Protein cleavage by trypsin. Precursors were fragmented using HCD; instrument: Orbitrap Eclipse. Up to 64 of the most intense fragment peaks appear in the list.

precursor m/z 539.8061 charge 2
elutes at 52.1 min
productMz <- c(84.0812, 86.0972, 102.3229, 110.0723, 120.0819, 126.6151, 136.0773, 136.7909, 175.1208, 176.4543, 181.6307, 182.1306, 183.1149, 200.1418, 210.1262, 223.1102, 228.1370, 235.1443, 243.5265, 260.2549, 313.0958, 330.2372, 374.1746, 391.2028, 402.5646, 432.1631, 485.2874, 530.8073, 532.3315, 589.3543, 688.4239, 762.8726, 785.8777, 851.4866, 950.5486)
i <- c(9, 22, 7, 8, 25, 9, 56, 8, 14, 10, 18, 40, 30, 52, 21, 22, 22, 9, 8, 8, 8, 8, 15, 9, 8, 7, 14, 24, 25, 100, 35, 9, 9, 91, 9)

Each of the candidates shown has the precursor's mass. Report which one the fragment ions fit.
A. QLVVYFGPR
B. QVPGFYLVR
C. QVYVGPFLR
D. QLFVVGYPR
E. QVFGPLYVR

Choose C, QVYVGPFLR. Ion types: b and y; matched: 2 for A, 4 for B, 8 for C, 2 for D and 4 for E.

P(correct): 0.99
Marked peaks: 175.1208 y1+ | 532.3315 y4+ | 589.3543 y5+ | 688.4239 y6+ | 851.4866 y7+ | 950.5486 y8+ | 228.1370 b2+ | 391.2028 b3+ | 210.1262 b2-H2O+ | 374.1746 b3-NH3+ | 200.1418 a2+ | 530.8073 prec-H2O++ | 86.0972 immonium L/I | 120.0819 immonium F | 136.0773 immonium Y